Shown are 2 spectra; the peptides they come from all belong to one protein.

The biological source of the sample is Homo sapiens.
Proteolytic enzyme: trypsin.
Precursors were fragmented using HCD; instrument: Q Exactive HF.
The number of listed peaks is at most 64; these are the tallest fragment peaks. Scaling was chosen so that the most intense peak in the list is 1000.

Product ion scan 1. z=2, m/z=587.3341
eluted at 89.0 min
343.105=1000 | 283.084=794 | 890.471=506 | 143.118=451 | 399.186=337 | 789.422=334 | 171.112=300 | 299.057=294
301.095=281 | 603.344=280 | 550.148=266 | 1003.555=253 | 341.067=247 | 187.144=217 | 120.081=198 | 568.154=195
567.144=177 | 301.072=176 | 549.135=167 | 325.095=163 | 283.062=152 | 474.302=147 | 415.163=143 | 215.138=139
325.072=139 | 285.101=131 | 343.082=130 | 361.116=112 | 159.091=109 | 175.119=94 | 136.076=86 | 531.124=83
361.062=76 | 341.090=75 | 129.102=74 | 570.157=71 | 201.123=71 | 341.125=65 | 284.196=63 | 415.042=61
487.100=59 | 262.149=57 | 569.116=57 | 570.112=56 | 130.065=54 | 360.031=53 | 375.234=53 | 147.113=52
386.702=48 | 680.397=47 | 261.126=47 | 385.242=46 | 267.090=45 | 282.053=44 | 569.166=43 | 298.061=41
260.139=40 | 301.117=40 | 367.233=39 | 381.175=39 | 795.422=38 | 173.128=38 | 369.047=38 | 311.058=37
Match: AVITWEVLSR
Assignment confidence: 99%
Explained peaks:
343.105=1000 "unknown" | 283.084=794 "unknown" | 890.471=506 "y7" | 143.118=451 "a2" | 399.186=337 "unknown" | 789.422=334 "y6" | 171.112=300 "b2" | 299.057=294 "unknown"
301.095=281 "unknown" | 603.344=280 "y5" | 550.148=266 "unknown" | 1003.555=253 "y8" | 341.067=247 "unknown" | 187.144=217 "unknown" | 120.081=198 "unknown" | 568.154=195 "unknown"
567.144=177 "unknown" | 301.072=176 "unknown" | 549.135=167 "unknown" | 325.095=163 "unknown" | 283.062=152 "unknown" | 474.302=147 "y4" | 415.163=143 "unknown" | 215.138=139 "unknown"
325.072=139 "unknown" | 285.101=131 "unknown" | 343.082=130 "unknown" | 361.116=112 "unknown" | 159.091=109 "Imm-W" | 175.119=94 "y1" | 136.076=86 "unknown" | 531.124=83 "unknown"
361.062=76 "unknown" | 341.090=75 "unknown" | 129.102=74 "unknown" | 570.157=71 "unknown" | 201.123=71 "unknown" | 341.125=65 "unknown" | 284.196=63 "b3" | 415.042=61 "unknown"
487.100=59 "unknown" | 262.149=57 "y2" | 569.116=57 "unknown" | 570.112=56 "unknown" | 130.065=54 "unknown" | 360.031=53 "unknown" | 375.234=53 "y3" | 147.113=52 "unknown"
386.702=48 "y6-NH3^2+" | 680.397=47 "unknown" | 261.126=47 "unknown" | 385.242=46 "b4" | 267.090=45 "unknown" | 282.053=44 "unknown" | 569.166=43 "unknown" | 298.061=41 "unknown"
260.139=40 "unknown" | 301.117=40 "unknown" | 367.233=39 "b4-H2O" | 381.175=39 "unknown" | 795.422=38 "unknown" | 173.128=38 "unknown" | 369.047=38 "unknown" | 311.058=37 "unknown"

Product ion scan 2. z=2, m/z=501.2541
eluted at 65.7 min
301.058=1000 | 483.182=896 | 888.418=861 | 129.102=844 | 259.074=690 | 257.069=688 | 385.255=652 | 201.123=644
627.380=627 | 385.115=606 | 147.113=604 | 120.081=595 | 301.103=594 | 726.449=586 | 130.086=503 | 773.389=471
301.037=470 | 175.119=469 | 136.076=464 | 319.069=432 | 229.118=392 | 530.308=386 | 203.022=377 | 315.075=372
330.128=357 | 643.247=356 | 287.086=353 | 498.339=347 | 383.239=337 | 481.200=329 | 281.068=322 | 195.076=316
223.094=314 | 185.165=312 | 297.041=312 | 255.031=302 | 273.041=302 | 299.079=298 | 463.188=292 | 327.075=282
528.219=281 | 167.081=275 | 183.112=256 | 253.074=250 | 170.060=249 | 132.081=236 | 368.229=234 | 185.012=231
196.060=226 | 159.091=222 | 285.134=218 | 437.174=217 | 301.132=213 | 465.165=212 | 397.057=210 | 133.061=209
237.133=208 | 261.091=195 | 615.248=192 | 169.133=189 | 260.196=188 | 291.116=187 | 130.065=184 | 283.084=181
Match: LDNEFHVK
Assignment confidence: 98%
Explained peaks:
301.058=1000 "unknown" | 483.182=896 "unknown" | 888.418=861 "y7" | 129.102=844 "y1-H2O" | 259.074=690 "unknown" | 257.069=688 "unknown" | 385.255=652 "unknown" | 201.123=644 "a2"
627.380=627 "unknown" | 385.115=606 "unknown" | 147.113=604 "y1" | 120.081=595 "Imm-F" | 301.103=594 "unknown" | 726.449=586 "unknown" | 130.086=503 "y1-NH3" | 773.389=471 "y6"
301.037=470 "unknown" | 175.119=469 "unknown" | 136.076=464 "unknown" | 319.069=432 "unknown" | 229.118=392 "b2" | 530.308=386 "y4" | 203.022=377 "unknown" | 315.075=372 "unknown"
330.128=357 "unknown" | 643.247=356 "unknown" | 287.086=353 "unknown" | 498.339=347 "unknown" | 383.239=337 "y3" | 481.200=329 "unknown" | 281.068=322 "unknown" | 195.076=316 "unknown"
223.094=314 "unknown" | 185.165=312 "unknown" | 297.041=312 "unknown" | 255.031=302 "unknown" | 273.041=302 "unknown" | 299.079=298 "unknown" | 463.188=292 "unknown" | 327.075=282 "unknown"
528.219=281 "unknown" | 167.081=275 "unknown" | 183.112=256 "unknown" | 253.074=250 "unknown" | 170.060=249 "unknown" | 132.081=236 "unknown" | 368.229=234 "unknown" | 185.012=231 "unknown"
196.060=226 "unknown" | 159.091=222 "unknown" | 285.134=218 "unknown" | 437.174=217 "unknown" | 301.132=213 "unknown" | 465.165=212 "unknown" | 397.057=210 "unknown" | 133.061=209 "unknown"
237.133=208 "unknown" | 261.091=195 "unknown" | 615.248=192 "unknown" | 169.133=189 "unknown" | 260.196=188 "unknown" | 291.116=187 "unknown" | 130.065=184 "unknown" | 283.084=181 "unknown"

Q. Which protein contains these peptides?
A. Receptor-interacting serine/threonine-protein kinase 2 (RIPK2, O43353).

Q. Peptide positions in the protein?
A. LDNEFHVK (154-161), AVITWEVLSR (216-225).

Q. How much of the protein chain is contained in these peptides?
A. Sequence coverage is 3% (18 of 540 residues).